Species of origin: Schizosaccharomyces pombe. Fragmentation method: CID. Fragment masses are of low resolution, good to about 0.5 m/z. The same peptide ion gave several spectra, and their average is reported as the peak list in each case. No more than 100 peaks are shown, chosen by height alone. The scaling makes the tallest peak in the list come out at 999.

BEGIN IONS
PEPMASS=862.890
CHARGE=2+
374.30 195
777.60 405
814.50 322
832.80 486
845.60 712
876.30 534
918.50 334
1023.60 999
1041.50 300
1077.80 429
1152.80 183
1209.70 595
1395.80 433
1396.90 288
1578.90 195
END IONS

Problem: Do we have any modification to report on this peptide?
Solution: Negative.

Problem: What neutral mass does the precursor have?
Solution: 1723.765 Da, i.e. (m/z − 1.00728) × 2.

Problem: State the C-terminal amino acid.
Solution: Residue: lysine (K).

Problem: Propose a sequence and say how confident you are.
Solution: GNGTADGEFSSAEQVQK
Confidence: 99%

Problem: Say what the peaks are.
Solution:
| m/z | ion |
|---|---|
| 374.30 | y3 |
| 777.60 | y15²⁺ |
| 876.30 | y8 |
| 918.50 | b10-H2O |
| 1023.60 | y9 |
| 1152.80 | y10 |
| 1209.70 | y11 |
| 1395.80 | y13 |
| 1396.90 | y13 M+1 |
| 1578.90 | b16 |